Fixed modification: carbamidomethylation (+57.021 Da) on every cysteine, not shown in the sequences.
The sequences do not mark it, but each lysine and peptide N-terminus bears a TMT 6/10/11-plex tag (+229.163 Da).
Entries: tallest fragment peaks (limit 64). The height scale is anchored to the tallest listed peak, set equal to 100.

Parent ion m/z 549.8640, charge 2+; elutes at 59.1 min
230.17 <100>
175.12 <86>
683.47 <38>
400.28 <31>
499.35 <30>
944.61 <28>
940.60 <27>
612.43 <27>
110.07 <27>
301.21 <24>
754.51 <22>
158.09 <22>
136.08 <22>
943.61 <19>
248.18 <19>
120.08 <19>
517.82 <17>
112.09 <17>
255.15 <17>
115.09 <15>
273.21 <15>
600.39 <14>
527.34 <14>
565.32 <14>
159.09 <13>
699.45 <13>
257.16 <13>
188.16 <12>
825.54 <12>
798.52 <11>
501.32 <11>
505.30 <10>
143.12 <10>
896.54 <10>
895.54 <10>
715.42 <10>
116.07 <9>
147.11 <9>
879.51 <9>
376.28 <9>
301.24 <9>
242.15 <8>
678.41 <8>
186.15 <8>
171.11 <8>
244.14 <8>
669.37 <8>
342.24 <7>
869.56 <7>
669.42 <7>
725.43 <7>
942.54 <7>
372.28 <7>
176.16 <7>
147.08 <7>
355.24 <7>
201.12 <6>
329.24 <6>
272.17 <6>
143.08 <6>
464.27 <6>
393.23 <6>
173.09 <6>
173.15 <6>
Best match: AVVIAAAVR [0.99]
Elemental formula: C47[13C]4H92N13[15N]O12
Precursor error: +1.0 ppm
Intensity explained: 49%
Cleavages seen: 8 of 8
Assigned peaks: {"230.17": "whole tag", "175.12": "y_1", "683.47": "b_5", "400.28": "b_2", "499.35": "b_3", "612.43": "b_4", "301.21": "b_1", "754.51": "b_6", "158.09": "y_1-NH3", "112.09": "Imm-R-NH3", "273.21": "a_1", "600.39": "y_6", "699.45": "y_7", "257.16": "y_2-NH3", "825.54": "b_7", "798.52": "y_8", "242.15": "internal-AAV", "372.28": "a_2", "355.24": "internal-VIAA"}

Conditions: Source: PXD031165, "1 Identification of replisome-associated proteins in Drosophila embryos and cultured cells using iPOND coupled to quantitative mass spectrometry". Sample from Drosophila melanogaster. Experimental condition: extract: iPOND streptavidin pull-down of EdU-labelled nascent chromatin; multiplexed conditions: EdU pulse and thymidine chase replicates. Digestion of the proteins employed trypsin. Fragmented by HCD.